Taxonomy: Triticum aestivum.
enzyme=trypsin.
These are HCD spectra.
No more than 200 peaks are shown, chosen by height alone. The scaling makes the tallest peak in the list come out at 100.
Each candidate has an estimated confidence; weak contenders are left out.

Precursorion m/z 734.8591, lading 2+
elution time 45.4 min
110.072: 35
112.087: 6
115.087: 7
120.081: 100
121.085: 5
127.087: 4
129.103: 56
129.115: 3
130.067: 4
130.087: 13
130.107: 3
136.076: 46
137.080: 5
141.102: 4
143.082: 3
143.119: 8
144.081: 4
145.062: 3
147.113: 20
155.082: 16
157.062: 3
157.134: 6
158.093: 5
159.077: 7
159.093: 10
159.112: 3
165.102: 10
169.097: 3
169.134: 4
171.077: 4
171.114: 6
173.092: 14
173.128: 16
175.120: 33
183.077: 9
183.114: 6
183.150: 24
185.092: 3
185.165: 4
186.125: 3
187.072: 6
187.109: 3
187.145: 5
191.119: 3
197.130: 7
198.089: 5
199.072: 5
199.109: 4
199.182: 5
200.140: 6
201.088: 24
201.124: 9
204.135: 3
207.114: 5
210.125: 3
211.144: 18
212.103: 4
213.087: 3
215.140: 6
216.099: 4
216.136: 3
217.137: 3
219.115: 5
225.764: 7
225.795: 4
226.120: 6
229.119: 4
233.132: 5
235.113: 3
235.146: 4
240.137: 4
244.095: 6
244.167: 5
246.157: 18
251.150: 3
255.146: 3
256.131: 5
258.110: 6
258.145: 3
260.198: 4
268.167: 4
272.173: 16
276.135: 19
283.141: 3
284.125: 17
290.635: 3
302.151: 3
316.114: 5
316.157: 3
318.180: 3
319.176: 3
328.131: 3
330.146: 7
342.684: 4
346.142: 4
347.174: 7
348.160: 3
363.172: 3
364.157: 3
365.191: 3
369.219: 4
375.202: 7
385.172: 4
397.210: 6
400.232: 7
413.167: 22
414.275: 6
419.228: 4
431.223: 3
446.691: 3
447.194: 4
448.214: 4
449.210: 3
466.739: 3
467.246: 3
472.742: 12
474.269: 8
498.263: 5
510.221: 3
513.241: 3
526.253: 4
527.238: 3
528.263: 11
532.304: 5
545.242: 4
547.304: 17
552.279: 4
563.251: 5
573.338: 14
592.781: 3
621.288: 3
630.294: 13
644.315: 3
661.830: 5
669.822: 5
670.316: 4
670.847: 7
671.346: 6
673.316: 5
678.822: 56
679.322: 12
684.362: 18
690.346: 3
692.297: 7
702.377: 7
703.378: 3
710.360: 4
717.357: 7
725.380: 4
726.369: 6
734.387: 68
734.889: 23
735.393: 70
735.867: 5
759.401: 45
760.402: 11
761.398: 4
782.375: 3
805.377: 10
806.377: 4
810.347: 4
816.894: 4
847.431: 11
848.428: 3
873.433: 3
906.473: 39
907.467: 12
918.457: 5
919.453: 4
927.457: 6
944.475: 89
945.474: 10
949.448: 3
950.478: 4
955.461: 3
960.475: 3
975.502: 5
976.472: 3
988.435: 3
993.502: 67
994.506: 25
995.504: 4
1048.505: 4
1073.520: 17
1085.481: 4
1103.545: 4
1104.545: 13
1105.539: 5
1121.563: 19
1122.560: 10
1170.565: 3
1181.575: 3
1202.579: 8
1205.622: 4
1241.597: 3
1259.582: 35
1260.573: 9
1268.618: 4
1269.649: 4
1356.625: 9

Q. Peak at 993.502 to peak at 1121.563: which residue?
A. The residue mass of glutamine (Q) is 128.059, which matches the gap of 128.061.

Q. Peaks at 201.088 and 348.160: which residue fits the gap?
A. The gap is 147.072, which matches phenylalanine (F), residue mass 147.068.

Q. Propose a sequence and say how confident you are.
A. EAFQSFGEVVEAR, secure

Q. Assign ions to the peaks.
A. 120.081 (immonium F) | 993.502 (y(9)+) | 759.401 (y(7)+) | 906.473 (y(8)+) | 175.120 (y(1)+) | 994.506 (y(9)+ iso1) | 201.088 (b(2)+) | 1121.563 (y(10)+) | 246.157 (y(2)+) | 173.092 (a(2)+) | 573.338 (y(5)+) | 1104.545 (y(10)-NH3+) | 760.402 (y(7)+ iso1) | 1122.560 (y(10)+ iso1) | 183.077 (b(2)-H2O+) | 474.269 (y(4)+) | 330.146 (b(3)-H2O+) | 702.377 (y(6)+) | 347.174 (internal AFQ) | 375.202 (y(3)+) | 112.087 (immonium R-NH3) | 158.093 (y(1)-NH3+) | 563.251 (b(5)+) | 1105.539 (y(10)-NH3+ iso1) | 121.085 (immonium F iso1) | 975.502 (y(9)-H2O+) | 661.830 (y(12)-NH3++) | 545.242 (b(5)-H2O+) | 552.279 (y(10)-H2O++) | 1103.545 (y(10)-H2O+) | 995.504 (y(9)+ iso2) | 761.398 (y(7)+ iso2) | 348.160 (b(3)+) | 129.115 (immonium R) | 976.472 (y(9)-NH3+) | 703.378 (y(6)+ iso1)

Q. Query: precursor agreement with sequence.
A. By calculation the m/z is 734.8570, which means an error of +2.9 ppm.